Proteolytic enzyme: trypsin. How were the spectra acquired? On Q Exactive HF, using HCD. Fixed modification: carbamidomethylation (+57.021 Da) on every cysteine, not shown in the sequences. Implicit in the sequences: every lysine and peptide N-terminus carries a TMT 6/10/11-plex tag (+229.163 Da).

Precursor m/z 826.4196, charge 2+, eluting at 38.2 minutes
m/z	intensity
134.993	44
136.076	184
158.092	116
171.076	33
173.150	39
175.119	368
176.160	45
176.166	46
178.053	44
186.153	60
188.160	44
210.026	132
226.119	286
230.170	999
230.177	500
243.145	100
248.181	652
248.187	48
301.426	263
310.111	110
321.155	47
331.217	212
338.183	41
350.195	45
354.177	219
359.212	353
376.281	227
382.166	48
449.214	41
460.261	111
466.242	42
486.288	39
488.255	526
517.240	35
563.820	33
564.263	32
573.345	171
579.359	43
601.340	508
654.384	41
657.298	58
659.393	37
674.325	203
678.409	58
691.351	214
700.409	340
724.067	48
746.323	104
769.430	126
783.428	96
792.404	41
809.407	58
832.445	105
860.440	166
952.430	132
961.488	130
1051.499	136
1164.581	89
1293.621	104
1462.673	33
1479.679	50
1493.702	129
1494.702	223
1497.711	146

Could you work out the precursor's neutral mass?
1650.825 Da [(m/z − 1.00728) × 2].

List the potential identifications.
EELVCTPQQYR
Reliability: very strong, 99%

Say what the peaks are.
immonium Y = 136.08, y1-NH3 = 158.09, y1 = 175.12, int. PQ = 226.12, intact tag = 230.17, y2-NH3 = 321.16, a1 = 331.22, y2 = 338.18, int. PQQ = 354.18, b1 = 359.21, y3-NH3 = 449.21, a2 = 460.26, y3 = 466.24, b2 = 488.26, int. PQQY = 517.24, a3 = 573.35, b3 = 601.34, y5-NH3 = 674.33, y5 = 691.35, b4 = 700.41, y6 = 792.40, a5 = 832.45, b5 = 860.44, y7 = 952.43, b6 = 961.49, y8 = 1051.50, y9 = 1164.58, y10 = 1293.62

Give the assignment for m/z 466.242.
The ion observed at m/z 466.242 is y3. It represents the last 3 residues (QYR), charge 1+.

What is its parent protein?
PR domain zinc finger protein 8 (Prdm8, Q8BZ97), residues 343 to 353.

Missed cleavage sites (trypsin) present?
No, none.

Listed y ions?
y1, y2, y3, y5, y6, y7, y8, y9 and y10.